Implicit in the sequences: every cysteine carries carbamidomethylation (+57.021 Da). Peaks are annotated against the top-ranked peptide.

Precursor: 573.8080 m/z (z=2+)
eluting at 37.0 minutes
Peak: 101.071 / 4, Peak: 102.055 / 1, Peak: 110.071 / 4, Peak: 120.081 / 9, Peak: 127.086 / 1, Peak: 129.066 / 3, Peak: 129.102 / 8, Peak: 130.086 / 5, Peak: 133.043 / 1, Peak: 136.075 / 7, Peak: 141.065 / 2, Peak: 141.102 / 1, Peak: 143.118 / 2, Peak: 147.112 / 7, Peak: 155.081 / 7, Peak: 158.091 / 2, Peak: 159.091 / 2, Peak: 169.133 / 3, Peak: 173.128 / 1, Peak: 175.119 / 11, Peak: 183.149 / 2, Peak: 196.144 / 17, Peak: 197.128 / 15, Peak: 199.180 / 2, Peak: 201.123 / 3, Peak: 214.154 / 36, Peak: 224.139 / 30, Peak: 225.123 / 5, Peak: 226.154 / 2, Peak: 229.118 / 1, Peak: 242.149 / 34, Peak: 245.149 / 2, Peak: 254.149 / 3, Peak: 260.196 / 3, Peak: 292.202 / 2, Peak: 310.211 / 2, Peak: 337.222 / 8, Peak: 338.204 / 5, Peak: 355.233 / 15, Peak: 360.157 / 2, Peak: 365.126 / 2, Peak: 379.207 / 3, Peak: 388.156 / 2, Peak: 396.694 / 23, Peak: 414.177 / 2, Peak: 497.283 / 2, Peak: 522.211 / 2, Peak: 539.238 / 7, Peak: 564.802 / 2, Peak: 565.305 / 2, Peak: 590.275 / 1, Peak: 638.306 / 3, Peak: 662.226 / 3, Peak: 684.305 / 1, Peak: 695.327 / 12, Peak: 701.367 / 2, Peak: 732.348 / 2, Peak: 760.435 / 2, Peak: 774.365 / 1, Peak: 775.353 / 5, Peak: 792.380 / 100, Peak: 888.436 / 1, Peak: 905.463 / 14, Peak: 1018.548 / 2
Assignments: y(1) +R 175.119; y(3) +GF 379.207; y(4) +C 539.238; y(5) +V 638.306; y(6) +G 695.327; y(7) +P 792.380; y(7)²⁺ 396.694; y(8) +I 905.463; y(9) +L 1018.548; b(2) +QL 242.149; b(3) +I 355.233; y(1)-NH3 158.091; y(4)-NH3 522.211; y(7)-NH3 775.353; y(8)-NH3 888.436; b(2)-H2O 224.139; b(2)-NH3 225.123; b(3)-H2O 337.222; b(3)-NH3 338.204; a(1) 101.071; a(2) 214.154; precursor-H2O²⁺ 564.802; int. PG-CO 127.086; int. PG 155.081; int. PGV 254.149; int. CGF 365.126; int. PGVC 414.177; imm(F) 120.081; imm(C(cam)) 133.043; precursor-H2O²⁺ isotope 565.305
Best hit: QLIPGVCGFR
Conf.: 0.99
Elemental formula: C51H83N15O13S; Calculated monoisotopic mass: 1145.6015 Da; Mass error: -0.1 ppm; Intensity explained: 76%; Protein's organism: Homo sapiens; Precursor neutral mass: 1145.601 Da

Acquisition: The material is from Homo sapiens. Conditions of this sample: run type: fraction series; strain: MHCC97H; material: cells; health: hepatocellular carcinoma; method: Q Exactive, data-dependent LC-MS/MS. The method of fragmentation was HCD.